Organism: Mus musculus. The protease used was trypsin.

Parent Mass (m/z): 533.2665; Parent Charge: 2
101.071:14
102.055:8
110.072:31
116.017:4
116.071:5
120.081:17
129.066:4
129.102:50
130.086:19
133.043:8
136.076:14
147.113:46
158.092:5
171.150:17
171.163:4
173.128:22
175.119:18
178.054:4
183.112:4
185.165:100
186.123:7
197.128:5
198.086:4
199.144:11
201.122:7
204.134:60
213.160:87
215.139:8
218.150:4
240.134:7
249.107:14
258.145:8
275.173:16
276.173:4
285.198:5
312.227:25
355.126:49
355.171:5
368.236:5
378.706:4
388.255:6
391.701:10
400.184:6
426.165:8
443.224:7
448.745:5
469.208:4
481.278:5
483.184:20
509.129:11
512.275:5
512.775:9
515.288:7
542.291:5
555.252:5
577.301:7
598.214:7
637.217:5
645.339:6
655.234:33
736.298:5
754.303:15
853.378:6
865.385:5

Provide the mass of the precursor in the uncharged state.
1064.518 Da, which is the difference m/z − 1.00728 multiplied by 2.

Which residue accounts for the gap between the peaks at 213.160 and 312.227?
Spacing 99.067 -> valine (V), residue mass 99.068.

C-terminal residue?
Lysine (K).

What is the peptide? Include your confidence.
LVVVGDGAC[Trioxidation]GK [0.90]

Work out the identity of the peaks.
{"185.17": "a2", "213.16": "b2", "204.13": "y2", "129.10": "y1-H2O", "355.13": "y3", "147.11": "y1", "655.23": "y7", "312.23": "b3", "483.18": "y5", "130.09": "y1-NH3", "171.15": "internal-VV-CO", "754.30": "y8", "101.07": "internal-GA-CO", "199.14": "internal-VV", "426.17": "y4", "186.12": "y2-H2O", "598.21": "y6", "853.38": "y9", "736.30": "y8-H2O", "129.07": "internal-GA"}

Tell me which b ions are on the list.
b2 and b3.

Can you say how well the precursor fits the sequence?
+1.2 ppm, based on a calculated m/z of 533.2659.

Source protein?
Rho-related GTP-binding protein RhoB (Rhob, P62746), residues 8 to 18.